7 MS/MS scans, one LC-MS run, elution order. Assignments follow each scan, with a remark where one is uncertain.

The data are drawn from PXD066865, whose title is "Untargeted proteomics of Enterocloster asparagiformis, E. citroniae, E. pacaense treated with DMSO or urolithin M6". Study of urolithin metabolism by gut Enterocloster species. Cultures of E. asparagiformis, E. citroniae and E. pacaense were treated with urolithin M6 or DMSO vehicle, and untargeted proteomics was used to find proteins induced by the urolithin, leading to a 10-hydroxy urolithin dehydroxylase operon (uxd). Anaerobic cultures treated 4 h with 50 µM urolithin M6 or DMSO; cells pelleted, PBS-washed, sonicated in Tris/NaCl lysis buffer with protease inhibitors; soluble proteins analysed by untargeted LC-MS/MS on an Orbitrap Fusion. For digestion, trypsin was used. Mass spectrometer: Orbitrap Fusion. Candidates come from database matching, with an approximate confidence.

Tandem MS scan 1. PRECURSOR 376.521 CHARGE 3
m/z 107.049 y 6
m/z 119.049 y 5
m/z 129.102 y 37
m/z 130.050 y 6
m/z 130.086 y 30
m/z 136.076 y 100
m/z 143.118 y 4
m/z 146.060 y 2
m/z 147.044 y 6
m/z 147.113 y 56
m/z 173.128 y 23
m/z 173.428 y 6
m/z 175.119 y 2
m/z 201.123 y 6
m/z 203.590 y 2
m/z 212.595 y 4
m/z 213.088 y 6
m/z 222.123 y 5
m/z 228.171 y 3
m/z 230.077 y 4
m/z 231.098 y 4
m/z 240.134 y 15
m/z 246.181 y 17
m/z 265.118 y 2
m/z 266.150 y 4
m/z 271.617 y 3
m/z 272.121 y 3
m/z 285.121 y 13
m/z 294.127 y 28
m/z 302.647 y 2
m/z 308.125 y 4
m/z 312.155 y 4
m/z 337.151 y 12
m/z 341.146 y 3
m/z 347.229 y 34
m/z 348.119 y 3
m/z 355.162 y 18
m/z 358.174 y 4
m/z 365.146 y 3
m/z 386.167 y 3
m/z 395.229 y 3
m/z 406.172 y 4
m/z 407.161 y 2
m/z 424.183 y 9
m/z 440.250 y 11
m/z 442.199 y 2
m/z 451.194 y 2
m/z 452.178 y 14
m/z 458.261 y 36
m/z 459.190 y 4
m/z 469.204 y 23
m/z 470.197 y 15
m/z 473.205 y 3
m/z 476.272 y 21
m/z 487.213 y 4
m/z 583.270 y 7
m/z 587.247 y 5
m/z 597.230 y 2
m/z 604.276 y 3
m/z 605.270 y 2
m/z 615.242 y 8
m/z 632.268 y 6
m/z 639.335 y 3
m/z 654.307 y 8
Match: EKDNYETVK selected as M+2, confident
Marked peaks:
m/z 129.102: y1-H2O
m/z 130.086: y1-NH3
m/z 136.076: imm(Y)
m/z 147.113: y1
m/z 173.128: int. TV-CO
m/z 201.123: int. TV
m/z 213.088: int. ET-H2O
m/z 228.171: y2-H2O
m/z 230.077: int. DN
m/z 231.098: int. ET
m/z 240.134: b2-H2O
m/z 246.181: y2
m/z 347.229: y3
m/z 355.162: b3-H2O
m/z 358.174: int. KDN
m/z 458.261: y4-H2O
m/z 469.204: b4-H2O
m/z 476.272: y4
m/z 487.213: b4
m/z 632.268: b5-H2O
m/z 639.335: y5

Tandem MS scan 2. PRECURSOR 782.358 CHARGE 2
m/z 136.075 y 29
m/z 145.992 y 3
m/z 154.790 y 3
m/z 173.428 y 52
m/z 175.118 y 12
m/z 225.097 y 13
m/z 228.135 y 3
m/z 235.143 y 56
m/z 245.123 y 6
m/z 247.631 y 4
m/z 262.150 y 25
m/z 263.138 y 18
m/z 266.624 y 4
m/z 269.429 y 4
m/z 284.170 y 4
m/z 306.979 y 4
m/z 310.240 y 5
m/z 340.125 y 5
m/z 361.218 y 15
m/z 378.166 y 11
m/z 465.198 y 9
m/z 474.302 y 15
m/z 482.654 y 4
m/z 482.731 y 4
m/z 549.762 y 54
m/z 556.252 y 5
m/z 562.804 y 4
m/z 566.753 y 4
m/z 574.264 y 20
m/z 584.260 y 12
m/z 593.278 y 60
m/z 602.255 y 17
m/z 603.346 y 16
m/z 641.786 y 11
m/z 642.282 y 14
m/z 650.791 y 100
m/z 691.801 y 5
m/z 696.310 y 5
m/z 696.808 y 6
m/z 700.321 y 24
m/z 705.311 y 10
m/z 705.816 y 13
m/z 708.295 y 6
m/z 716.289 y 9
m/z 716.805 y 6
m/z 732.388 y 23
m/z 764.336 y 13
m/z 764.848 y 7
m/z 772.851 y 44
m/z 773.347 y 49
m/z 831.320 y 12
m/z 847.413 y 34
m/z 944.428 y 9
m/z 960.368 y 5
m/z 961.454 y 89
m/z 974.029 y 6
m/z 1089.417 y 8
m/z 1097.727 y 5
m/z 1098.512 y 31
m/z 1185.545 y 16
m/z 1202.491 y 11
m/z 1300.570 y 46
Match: YVDSHNDEELVSR selected as M+1, confident
Marked peaks:
m/z 136.075: imm(Y)
m/z 175.118: y1
m/z 225.097: int. SH
m/z 235.143: a2
m/z 245.123: y2-NH3
m/z 262.150: y2
m/z 263.138: b2
m/z 340.125: int. DSH
m/z 361.218: y3
m/z 378.166: b3
m/z 465.198: b4
m/z 474.302: y4
m/z 549.762: y9^2
m/z 574.264: a5
m/z 593.278: y10^2
m/z 602.255: b5
m/z 603.346: y5
m/z 641.786: y11-H2O^2
m/z 642.282: b11-H2O^2
m/z 650.791: y11^2
m/z 700.321: y12^2
m/z 716.289: b6
m/z 732.388: y6
m/z 772.851: p-H2O^2
m/z 773.347: p-NH3^2
m/z 831.320: b7
m/z 847.413: y7
m/z 944.428: y8-NH3
m/z 960.368: b8
m/z 961.454: y8
m/z 1089.417: b9
m/z 1098.512: y9
m/z 1185.545: y10
m/z 1202.491: b10
m/z 1300.570: y11

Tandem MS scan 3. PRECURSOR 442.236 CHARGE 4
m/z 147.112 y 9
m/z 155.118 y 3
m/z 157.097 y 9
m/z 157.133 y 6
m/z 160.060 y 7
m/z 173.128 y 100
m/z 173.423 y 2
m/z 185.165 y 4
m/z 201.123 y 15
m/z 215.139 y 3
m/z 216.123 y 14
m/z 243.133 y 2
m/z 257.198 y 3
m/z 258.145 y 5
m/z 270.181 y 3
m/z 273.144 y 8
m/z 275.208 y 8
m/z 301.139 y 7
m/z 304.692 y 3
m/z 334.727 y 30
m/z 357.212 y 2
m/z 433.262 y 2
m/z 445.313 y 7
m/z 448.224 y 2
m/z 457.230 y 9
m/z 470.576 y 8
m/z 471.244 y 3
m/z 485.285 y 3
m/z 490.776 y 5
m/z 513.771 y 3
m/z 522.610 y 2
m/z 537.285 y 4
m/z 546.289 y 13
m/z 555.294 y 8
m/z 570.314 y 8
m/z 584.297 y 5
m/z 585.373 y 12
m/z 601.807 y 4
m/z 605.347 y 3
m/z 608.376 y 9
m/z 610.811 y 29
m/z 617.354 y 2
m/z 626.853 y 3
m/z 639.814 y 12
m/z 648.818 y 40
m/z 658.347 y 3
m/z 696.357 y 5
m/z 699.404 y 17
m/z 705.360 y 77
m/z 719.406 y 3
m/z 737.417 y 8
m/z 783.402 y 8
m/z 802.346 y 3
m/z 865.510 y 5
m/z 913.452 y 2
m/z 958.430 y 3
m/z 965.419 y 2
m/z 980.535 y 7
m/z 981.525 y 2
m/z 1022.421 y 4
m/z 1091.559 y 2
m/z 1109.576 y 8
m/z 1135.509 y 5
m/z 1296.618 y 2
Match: none found

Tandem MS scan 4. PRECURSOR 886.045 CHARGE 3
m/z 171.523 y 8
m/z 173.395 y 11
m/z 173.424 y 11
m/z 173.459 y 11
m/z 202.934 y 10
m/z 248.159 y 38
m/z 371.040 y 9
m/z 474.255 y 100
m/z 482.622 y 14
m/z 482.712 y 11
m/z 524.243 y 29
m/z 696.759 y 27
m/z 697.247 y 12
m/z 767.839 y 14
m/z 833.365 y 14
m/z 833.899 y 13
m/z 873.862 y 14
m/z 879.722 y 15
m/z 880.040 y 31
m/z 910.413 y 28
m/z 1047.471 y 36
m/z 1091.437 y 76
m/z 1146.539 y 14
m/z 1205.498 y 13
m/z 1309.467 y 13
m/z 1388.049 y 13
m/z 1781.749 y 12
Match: C[+58.0055]TGC[+58.0055]EKDADGNVTVVHGTYDPETK selected as M+1, fairly confident
Marked peaks:
m/z 248.159: y2
m/z 474.255: y4
m/z 524.243: y9^2
m/z 696.759: b13-H2O^2
m/z 697.247: b13-NH3^2
m/z 880.040: p-NH3^3
m/z 910.413: y8
m/z 1047.471: y9
m/z 1091.437: b20^2
m/z 1146.539: y10
m/z 1309.467: b12

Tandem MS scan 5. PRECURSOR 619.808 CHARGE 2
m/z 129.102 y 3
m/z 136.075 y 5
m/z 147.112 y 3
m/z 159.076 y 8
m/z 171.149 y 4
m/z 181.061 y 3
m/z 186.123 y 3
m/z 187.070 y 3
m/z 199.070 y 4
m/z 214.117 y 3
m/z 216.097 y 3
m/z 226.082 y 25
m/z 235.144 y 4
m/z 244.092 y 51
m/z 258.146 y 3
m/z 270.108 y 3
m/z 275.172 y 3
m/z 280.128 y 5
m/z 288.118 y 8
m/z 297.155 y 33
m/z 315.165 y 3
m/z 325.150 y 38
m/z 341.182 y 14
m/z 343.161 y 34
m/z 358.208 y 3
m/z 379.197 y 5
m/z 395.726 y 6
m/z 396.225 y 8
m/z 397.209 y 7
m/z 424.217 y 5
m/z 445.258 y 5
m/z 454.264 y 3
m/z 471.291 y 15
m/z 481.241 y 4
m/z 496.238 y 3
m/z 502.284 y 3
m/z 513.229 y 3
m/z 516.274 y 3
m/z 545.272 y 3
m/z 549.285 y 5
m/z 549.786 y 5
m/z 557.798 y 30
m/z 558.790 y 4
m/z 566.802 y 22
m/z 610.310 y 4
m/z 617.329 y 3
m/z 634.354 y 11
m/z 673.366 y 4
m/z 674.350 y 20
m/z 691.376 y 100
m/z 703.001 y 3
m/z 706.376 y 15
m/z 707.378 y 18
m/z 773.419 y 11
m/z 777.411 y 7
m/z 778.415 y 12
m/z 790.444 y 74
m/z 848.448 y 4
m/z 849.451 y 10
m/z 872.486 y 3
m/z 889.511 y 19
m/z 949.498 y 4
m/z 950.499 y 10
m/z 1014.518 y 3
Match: TGETAAPIDFSK selected as M+2, fairly confident
Marked peaks:
m/z 129.102: y1-H2O
m/z 147.112: y1
m/z 159.076: b2
m/z 270.108: b3-H2O
m/z 288.118: b3
m/z 496.238: y4
m/z 513.229: b6-H2O
m/z 706.376: y6
m/z 707.378: y6 isotope
m/z 777.411: y7
m/z 778.415: y7 isotope
m/z 848.448: y8
m/z 849.451: y8 isotope
m/z 949.498: y9
m/z 950.499: y9 isotope

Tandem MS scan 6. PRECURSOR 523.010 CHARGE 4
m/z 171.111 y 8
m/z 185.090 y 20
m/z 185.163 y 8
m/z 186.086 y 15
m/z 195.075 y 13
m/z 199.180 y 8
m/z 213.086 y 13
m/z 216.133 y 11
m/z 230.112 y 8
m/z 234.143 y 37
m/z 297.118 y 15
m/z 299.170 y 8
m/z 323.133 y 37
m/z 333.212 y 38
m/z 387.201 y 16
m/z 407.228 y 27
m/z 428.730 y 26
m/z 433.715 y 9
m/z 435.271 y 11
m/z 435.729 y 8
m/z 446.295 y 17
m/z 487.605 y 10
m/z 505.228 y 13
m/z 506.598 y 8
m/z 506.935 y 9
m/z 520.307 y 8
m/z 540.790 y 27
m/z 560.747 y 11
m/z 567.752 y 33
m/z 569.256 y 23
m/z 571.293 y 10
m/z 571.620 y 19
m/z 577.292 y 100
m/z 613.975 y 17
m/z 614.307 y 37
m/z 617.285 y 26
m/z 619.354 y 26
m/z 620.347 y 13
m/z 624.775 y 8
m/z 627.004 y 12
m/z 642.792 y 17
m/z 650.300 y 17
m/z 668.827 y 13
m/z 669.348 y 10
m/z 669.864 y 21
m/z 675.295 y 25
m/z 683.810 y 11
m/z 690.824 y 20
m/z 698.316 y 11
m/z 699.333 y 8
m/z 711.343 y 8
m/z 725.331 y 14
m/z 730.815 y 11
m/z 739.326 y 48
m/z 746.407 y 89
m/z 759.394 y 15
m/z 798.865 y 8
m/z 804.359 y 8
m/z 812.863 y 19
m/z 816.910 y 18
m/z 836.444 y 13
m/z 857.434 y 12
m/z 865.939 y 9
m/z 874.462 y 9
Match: ETQPDGSRHPFDQFIVSK selected as M+1, fairly confident
Marked peaks:
m/z 213.086: b2-H2O
m/z 216.133: y2-H2O
m/z 234.143: y2
m/z 333.212: y3
m/z 446.295: y4
m/z 506.598: y13^3
m/z 506.935: y13^3 isotope
m/z 540.790: y9^2
m/z 577.292: y15^3
m/z 650.300: int. PDGSRH
m/z 675.295: b12-H2O^2
m/z 739.326: b13-H2O^2
m/z 759.394: y13^2
m/z 812.863: b14-H2O^2
m/z 816.910: y14^2
m/z 836.444: y7

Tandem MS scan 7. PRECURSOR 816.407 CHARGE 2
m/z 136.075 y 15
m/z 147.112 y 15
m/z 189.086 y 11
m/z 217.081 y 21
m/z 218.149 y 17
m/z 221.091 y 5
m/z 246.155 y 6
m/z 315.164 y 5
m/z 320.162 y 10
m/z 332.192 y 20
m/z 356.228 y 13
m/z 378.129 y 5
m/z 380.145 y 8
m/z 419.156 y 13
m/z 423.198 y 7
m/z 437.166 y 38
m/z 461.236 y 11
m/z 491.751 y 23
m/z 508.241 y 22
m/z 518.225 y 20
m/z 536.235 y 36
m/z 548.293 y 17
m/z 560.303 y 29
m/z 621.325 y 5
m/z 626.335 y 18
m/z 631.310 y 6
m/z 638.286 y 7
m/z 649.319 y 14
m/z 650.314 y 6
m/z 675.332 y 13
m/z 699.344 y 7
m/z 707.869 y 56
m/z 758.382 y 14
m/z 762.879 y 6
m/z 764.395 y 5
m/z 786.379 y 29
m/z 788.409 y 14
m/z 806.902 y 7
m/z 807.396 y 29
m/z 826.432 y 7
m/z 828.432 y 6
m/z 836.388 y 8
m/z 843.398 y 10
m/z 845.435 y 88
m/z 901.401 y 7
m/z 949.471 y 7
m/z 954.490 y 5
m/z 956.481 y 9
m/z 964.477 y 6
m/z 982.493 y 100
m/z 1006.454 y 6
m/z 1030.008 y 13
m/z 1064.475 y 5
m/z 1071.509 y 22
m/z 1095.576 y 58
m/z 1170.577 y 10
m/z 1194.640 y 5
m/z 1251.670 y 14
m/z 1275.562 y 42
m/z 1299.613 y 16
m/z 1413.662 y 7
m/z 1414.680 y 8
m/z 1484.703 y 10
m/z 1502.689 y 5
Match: SEYGVIHGLDVENAK selected as M+1, confident
Marked peaks:
m/z 136.075: imm(Y)
m/z 147.112: y1
m/z 189.086: a2
m/z 217.081: b2
m/z 218.149: y2
m/z 221.091: int. YG
m/z 315.164: y3-NH3
m/z 320.162: int. YGV
m/z 332.192: y3
m/z 380.145: b3
m/z 419.156: b4-H2O
m/z 423.198: int. HGLD
m/z 437.166: b4
m/z 461.236: y4
m/z 491.751: y9^2
m/z 508.241: a5
m/z 518.225: b5-H2O
m/z 536.235: b5
m/z 548.293: y10^2
m/z 560.303: y5
m/z 621.325: a6
m/z 626.335: y12^2
m/z 631.310: b6-H2O
m/z 649.319: b6
m/z 650.314: b12^2
m/z 675.332: y6
m/z 707.869: y13^2
m/z 758.382: a7
m/z 786.379: b7
m/z 788.409: y7
m/z 806.902: p-H2O^2
m/z 807.396: p-NH3^2
m/z 843.398: b8
m/z 845.435: y8
m/z 956.481: b9
m/z 964.477: y9-H2O
m/z 982.493: y9
m/z 1071.509: b10
m/z 1095.576: y10
m/z 1170.577: b11
m/z 1194.640: y11
m/z 1251.670: y12
m/z 1299.613: b12
m/z 1413.662: b13
m/z 1484.703: b14